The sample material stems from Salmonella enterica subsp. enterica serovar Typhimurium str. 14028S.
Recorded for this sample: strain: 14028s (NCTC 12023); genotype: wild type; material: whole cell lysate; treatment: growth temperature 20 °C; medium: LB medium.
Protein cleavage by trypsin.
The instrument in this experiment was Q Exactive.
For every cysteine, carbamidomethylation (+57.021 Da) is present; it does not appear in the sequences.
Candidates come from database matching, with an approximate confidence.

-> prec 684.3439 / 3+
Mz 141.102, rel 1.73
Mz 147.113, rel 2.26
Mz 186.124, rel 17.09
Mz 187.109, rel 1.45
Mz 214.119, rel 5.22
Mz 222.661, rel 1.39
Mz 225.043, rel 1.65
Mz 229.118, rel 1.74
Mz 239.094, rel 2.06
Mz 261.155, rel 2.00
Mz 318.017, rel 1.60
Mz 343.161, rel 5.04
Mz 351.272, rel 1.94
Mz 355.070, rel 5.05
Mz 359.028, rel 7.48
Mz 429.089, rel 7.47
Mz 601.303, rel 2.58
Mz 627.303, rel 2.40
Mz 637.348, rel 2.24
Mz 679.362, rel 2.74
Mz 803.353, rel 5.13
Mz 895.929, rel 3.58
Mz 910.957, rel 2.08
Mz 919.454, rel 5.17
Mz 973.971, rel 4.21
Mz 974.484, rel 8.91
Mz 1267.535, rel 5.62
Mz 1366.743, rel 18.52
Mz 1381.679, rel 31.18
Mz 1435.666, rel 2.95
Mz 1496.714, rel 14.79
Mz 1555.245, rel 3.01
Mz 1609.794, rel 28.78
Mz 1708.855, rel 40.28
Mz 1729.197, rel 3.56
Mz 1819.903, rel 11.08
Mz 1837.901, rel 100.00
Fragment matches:
1381.679 → y(13)
1496.714 → y(14) +D
1609.794 → y(15) +L
1708.855 → y(16) +V
1837.901 → y(17) +E
919.454 → y(17)^2
214.119 → b(2) +NV
343.161 → b(3) +E
1819.903 → y(17)-H2O
186.124 → a(2)
229.118 → int. VE
Possible identities:
1) NVEVLDSGARGSTNTFVER	90%
Mods: none | Molecular formula: C85H139N27O32 | Error: +0.9 ppm | Bond coverage: 5 of 18 | Precursor neutral mass: 2050.010 Da | Stretches of unproven order: N1-V2, S7-R19